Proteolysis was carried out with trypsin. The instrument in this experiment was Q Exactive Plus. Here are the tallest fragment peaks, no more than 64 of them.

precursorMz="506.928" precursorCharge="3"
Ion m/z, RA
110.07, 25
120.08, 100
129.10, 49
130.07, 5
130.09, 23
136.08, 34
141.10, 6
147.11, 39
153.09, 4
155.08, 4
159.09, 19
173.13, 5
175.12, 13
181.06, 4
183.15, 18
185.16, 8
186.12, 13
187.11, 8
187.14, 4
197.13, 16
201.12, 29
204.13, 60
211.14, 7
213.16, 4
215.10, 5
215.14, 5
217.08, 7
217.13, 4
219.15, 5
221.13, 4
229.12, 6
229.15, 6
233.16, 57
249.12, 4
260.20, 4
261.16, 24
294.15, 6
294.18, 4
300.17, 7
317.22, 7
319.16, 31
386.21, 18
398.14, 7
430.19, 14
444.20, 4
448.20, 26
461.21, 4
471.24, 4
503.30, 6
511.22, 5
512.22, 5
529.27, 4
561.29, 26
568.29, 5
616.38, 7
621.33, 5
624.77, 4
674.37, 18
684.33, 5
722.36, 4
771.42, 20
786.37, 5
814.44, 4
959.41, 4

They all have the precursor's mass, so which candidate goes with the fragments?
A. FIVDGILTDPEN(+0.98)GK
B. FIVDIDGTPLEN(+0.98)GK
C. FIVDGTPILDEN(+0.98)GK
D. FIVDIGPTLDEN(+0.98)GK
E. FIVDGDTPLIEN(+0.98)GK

Candidate E.

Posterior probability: 99%
Labelled peaks: 147.11 y1+ | 204.13 y2+ | 319.16 y3+ | 448.20 y4+ | 561.29 y5+ | 674.37 y6+ | 771.42 y7+ | 386.21 y7++ | 261.16 b2+ | 129.10 y1-H2O+ | 130.09 y1-NH3+ | 186.12 y2-H2O+ | 187.11 y2-NH3+ | 430.19 y4-H2O+ | 233.16 a2+ | 183.15 int. PL-CO | 185.16 int. IV-CO | 211.14 int. PL | 213.16 int. IV | 215.10 int. VD | 217.08 int. DT | 471.24 int. LIEN(+0.98) | 568.29 int. PLIEN(+0.98) | 120.08 imm(F)